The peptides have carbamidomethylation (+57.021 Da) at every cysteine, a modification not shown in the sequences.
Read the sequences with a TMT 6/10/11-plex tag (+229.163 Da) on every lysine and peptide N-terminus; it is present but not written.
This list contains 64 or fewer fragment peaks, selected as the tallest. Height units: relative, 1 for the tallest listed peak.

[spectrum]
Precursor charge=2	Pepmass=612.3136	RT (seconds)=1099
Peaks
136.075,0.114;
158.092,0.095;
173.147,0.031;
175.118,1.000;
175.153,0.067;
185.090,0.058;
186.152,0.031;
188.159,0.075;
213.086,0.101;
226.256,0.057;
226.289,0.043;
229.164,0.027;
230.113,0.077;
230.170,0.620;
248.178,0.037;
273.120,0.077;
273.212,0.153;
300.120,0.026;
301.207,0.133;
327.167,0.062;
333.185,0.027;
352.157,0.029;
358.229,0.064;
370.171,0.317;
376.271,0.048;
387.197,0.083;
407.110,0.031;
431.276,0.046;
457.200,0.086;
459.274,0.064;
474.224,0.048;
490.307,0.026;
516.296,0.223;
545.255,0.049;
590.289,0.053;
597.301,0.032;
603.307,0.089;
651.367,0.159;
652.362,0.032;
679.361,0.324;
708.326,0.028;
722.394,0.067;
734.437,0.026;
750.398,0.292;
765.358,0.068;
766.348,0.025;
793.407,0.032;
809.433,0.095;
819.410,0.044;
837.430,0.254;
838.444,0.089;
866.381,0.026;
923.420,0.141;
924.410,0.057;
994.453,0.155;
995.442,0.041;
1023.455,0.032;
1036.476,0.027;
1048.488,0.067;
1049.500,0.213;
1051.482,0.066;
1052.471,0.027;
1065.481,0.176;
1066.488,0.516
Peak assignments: y1 at 175.12, y3 at 387.20, y4 at 474.22, y6 at 708.33, y7 at 765.36, y9 at 923.42, b1 at 301.21, b2 at 358.23, b3 at 459.27, b4 at 516.30, b5 at 679.36, b6 at 750.40, b7 at 837.43, b9 at 1049.50, y1-17 at 158.09, y2-17 at 273.12, y3-17 at 370.17, y4-17 at 457.20, b7-18 at 819.41, a1 at 273.21, a3 at 431.28, a5 at 651.37, a7 at 809.43, precursor-18^2 at 603.31, int. SP at 185.09, int. PD at 213.09, int. SPD at 300.12, Imm-Y at 136.08, cleaved tag at 230.17
Assignment: AGTGYASPDR - 0.99
Mods: only the fixed ones
Matched intensity: 69%
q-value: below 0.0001
Species: Homo sapiens
Precursor neutral mass: 1222.613 Da

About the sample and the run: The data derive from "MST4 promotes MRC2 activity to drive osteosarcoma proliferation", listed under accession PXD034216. In terms of species, the sample is from Homo sapiens. Experimental condition: strain: SaOS-2; material: osteosarcoma cells; tmt mix: MST4 overexpression and empty vector control, three replicates each. Proteolytic enzyme: trypsin. The fragmentation method was HCD, and the measurements were made on Orbitrap Fusion.